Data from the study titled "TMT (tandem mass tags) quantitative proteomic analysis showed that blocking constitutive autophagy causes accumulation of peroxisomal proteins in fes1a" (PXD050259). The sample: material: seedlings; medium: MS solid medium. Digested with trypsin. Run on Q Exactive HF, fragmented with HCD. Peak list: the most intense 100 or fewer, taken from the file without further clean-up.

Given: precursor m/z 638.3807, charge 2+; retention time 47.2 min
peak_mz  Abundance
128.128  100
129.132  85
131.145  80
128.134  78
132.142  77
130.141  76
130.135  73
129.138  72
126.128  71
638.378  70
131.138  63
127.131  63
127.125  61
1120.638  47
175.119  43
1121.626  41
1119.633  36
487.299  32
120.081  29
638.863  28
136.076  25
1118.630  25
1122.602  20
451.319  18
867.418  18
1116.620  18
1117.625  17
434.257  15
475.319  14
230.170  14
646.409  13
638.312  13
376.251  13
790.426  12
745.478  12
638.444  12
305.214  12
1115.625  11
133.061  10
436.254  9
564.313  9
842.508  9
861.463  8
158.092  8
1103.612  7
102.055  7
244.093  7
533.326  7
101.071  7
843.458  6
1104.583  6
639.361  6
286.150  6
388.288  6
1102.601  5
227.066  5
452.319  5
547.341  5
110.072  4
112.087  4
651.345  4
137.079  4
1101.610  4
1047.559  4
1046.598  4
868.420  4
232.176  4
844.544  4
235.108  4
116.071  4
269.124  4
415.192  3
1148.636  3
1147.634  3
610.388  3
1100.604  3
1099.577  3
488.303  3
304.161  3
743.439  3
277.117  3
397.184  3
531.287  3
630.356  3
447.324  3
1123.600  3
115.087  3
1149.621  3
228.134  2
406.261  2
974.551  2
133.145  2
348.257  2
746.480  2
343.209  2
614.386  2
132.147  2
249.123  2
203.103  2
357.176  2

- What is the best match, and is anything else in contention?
  (tmtpro)-EVLVVQER
P(correct): 99%

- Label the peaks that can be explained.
  reporter ion	128.128
reporter ion	129.132
reporter ion	131.145
reporter ion	128.134
reporter ion	132.142
reporter ion	130.141
reporter ion	130.135
reporter ion	129.138
reporter ion	126.128
precursor++	638.378
reporter ion	131.138
reporter ion	127.131
reporter ion	127.125
y1	175.119
b1	434.257
b3	646.409
b4	745.478
tag ion	305.214
y7	842.508
y1-NH3	158.092
E immonium	102.055
b2	533.326
Q immonium	101.071
y2-H2O	286.150
R-NH3 immonium	112.087
b5	844.544
y3-NH3	415.192
y2	304.161
y6	743.439
y4	531.287
y5	630.356
a1	406.261
reporter ion	133.145
b4 isotope	746.480
reporter ion	132.147
Likely co-fragmented peptide: (tmtpro)-EIQDALQR (2+), giving y4 487.299, b2 547.341, b4 790.426, b5 861.463, b6 974.551, b7 1102.601